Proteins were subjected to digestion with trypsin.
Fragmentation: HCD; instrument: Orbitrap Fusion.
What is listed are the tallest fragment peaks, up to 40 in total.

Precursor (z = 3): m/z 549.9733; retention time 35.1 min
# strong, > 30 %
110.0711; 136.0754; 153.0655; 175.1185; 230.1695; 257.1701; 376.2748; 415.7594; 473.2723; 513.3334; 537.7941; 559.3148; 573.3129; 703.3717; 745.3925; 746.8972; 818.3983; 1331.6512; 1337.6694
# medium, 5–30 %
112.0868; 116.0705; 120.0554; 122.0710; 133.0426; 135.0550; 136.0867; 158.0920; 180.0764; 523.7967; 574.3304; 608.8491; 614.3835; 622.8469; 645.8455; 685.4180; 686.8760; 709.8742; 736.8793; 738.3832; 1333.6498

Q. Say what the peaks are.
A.
175.1185: y1 +R
574.3304: y5
703.3717: y6 +E
818.3983: y7 +D
645.8455: y9 2+ +K[TMT6plex]D
415.7594: b3 2+ +[TMT6plex]-QK[TMT6plex]D
473.2723: b4 2+ +D
537.7941: b5 2+ +E
573.3129: b6 2+ +A
622.8469: b7 2+ +V
686.8760: b8 2+ +Q
158.0920: y1-NH3
112.0868: imm. R-NH3
230.1695: cleaved tag

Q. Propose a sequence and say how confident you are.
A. [TMT6plex]-QK[TMT6plex]DDEAVQTR - confident, 99%

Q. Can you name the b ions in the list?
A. b3, b4, b5, b6, b7 and b8.